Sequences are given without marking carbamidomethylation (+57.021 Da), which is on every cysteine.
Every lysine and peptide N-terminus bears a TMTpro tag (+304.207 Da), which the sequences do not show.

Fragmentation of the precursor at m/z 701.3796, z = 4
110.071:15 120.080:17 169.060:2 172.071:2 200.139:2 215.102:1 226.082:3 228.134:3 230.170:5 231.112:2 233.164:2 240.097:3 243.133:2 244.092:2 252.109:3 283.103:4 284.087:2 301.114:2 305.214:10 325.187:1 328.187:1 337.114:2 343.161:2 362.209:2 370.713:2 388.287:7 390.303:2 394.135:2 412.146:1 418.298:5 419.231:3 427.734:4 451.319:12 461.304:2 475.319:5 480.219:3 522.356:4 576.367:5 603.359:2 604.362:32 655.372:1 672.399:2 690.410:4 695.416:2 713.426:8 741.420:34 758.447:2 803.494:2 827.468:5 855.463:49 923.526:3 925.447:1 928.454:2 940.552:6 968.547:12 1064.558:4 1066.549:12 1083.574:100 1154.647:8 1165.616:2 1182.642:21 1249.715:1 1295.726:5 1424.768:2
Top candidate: LGEHNIDVLEGNEQFIN[-17.0265]AAK
Confidence: 55%
Next best: none found
Precursor neutral mass: 2801.489 Da
Assignments:
imm H 110.071
imm F 120.080
int(N[-17.0265]A) 169.060
int(GN) 172.071
int(NI-CO) 200.139
int(DV) 215.102
int(NE-H2O) 226.082
int(NI) 228.134
int(N[-17.0265]AA) 240.097
int(LE) 243.133
int(NE) 244.092
int(HN) 252.109
int(EGN-H2O) 283.103
int(EGN) 301.114
intact tag 305.214
int(IDV) 328.187
int(NID) 343.161
b4-H2O++ 362.209
a1 390.303
b1 418.298
b5-H2O++ 419.231
y1 451.319
b2 475.319
int(HNID) 480.219
y2 522.356
a3 576.367
b3 604.362
y4-H2O 672.399
y4 690.410
a4 713.426
b4 741.420
y5 803.494
a5 827.468
b5 855.463
a6 940.552
b6 968.547
b7-NH3 1066.549
b7 1083.574
a8 1154.647
b8-NH3 1165.616
b8 1182.642
b9 1295.726
b10 1424.768

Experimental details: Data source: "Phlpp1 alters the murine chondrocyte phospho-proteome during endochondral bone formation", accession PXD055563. Sampled organism(s): Mus musculus. Recorded for this sample: material: chondrocytes; extract: total protein (unenriched); fraction: 12. Digestion of the proteins employed trypsin. Run on Orbitrap Fusion Lumos.